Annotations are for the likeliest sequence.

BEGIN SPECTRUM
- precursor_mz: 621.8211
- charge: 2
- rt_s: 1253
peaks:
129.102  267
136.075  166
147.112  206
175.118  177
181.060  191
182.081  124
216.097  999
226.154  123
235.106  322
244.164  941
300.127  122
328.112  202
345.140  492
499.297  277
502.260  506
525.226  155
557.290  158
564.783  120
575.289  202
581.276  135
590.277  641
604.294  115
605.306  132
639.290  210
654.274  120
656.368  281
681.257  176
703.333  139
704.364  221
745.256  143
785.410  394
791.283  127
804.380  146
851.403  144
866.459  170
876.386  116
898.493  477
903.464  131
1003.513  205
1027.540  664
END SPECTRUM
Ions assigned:
- y1-H2O, 129.102
- y1, 147.112
- b2, 216.097
- y2-H2O, 226.154
- y2, 244.164
- int NGGA, 300.127
- b3-NH3, 328.112
- b3, 345.140
- y7, 656.368
- y8, 785.410
- y9, 898.493
- y10, 1027.540
Proposed sequence: SQELENGGAIPK (confidence 0.99)
Modified residues: none
Molecular formula: C52H87N15O20
Monoisotopic mass: 1241.6252 Da
Explained intensity: 49%
Bond coverage: 6 of 11
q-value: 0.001
Protein match: AO13 ankyrin (unc-44, Q17343)
Protein positions: 888-899
Protein's organism: Caenorhabditis elegans
Order not fixed by the main ion series: S1-Q2, N6-I10

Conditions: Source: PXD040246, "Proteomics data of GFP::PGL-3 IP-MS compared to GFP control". Source species: Caenorhabditis elegans. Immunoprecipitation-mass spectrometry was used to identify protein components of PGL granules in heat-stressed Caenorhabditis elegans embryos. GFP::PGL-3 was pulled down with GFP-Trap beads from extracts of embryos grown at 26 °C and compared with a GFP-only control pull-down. The sample: material: embryos; treatment: heat stress (26 °C); extract: GFP-Trap immunoprecipitation. Protein cleavage by trypsin. For these measurements the instrument was Orbitrap Exploris 480 and fragmentation was done by HCD.